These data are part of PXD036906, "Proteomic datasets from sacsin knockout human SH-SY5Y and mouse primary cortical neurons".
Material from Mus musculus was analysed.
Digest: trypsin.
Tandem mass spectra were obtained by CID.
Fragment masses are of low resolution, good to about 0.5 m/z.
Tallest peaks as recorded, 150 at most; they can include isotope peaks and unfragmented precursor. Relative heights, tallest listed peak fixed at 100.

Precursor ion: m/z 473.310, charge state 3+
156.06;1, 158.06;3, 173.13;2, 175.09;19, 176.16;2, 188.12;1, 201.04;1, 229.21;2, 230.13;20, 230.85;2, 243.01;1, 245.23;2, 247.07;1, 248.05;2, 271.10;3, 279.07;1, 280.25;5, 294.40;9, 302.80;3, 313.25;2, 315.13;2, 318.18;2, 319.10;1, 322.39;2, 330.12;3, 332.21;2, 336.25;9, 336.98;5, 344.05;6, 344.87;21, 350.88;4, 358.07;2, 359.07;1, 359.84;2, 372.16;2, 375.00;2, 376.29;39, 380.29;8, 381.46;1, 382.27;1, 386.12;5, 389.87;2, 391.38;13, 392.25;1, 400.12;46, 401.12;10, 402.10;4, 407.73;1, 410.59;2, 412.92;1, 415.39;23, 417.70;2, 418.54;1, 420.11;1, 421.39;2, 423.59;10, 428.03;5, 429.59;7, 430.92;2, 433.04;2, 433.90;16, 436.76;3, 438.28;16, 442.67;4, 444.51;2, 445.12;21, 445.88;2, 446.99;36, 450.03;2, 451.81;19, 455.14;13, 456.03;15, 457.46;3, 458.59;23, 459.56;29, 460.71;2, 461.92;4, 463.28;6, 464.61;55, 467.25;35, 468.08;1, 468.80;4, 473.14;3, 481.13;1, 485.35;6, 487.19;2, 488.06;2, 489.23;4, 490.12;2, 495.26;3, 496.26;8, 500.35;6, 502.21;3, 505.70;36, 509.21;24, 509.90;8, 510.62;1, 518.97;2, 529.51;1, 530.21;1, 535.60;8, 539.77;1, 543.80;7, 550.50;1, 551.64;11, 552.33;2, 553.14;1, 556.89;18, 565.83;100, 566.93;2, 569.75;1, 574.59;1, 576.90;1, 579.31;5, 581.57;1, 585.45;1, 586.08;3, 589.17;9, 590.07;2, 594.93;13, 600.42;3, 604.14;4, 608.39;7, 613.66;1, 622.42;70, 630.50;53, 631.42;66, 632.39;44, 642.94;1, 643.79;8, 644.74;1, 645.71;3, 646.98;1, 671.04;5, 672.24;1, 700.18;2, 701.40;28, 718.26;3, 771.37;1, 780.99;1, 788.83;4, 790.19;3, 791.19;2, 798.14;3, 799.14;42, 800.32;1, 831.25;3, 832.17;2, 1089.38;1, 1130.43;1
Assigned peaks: {"175.09": "y_1+", "294.40": "b_1++", "415.39": "b_3++", "467.25": "parent-H2O+++", "502.21": "y_4+", "509.21": "b_5++", "556.89": "b_6-H2O++", "565.83": "b_6++", "589.17": "y_5+", "590.07": "y_5+ 13C", "622.42": "b_7++", "701.40": "y_6-NH3+", "718.26": "y_6+"}
Likeliest peptide: (tmt)-K(tmt)LESTLIR
Reliability: 99%
Share of listed intensity explained: 26%
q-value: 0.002
Taxon: Mus musculus
Order taken from the database: none